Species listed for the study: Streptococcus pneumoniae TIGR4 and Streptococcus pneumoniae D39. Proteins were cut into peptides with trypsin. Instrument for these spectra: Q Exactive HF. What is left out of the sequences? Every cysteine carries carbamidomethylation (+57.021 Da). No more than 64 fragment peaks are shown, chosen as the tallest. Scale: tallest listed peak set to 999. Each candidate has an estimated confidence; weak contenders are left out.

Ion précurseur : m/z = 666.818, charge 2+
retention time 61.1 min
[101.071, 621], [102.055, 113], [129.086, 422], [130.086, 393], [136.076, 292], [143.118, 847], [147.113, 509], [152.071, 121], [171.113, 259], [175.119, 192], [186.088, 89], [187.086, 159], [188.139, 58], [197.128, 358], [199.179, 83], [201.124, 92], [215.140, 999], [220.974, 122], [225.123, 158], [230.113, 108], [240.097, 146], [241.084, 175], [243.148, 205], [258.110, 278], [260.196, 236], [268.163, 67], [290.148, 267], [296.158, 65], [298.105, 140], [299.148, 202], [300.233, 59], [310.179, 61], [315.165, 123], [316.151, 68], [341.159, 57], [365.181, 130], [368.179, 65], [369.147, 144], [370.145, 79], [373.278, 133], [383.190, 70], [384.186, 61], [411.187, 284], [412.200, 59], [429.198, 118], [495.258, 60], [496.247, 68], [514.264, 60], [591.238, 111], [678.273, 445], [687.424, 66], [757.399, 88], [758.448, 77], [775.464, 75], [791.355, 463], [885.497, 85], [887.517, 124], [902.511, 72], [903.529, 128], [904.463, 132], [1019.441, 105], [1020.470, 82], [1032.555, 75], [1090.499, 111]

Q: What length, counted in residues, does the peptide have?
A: The peptide is 12 residues long.

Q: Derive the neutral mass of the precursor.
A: The expression (m/z − 1.00728) × 2 evaluates to 1331.621 Da.

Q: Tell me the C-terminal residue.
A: R = arginine.

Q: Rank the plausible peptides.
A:
  ELADIISGEDDR (0.99)

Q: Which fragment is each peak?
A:
| m/z | ion |
|---|---|
| 102.06 | a1 |
| 175.12 | y1 |
| 215.14 | a2 |
| 225.12 | b2-H2O |
| 290.15 | y2 |
| 296.16 | b3-H2O |
| 411.19 | b4-H2O |
| 429.20 | b4 |
| 591.24 | y5 |
| 678.27 | y6 |
| 791.36 | y7 |
| 1090.50 | y10 |

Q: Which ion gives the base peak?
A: Ion: a2. m/z: 215.140. Corresponds to the first 2 residues (EL), charge 1+, minus CO.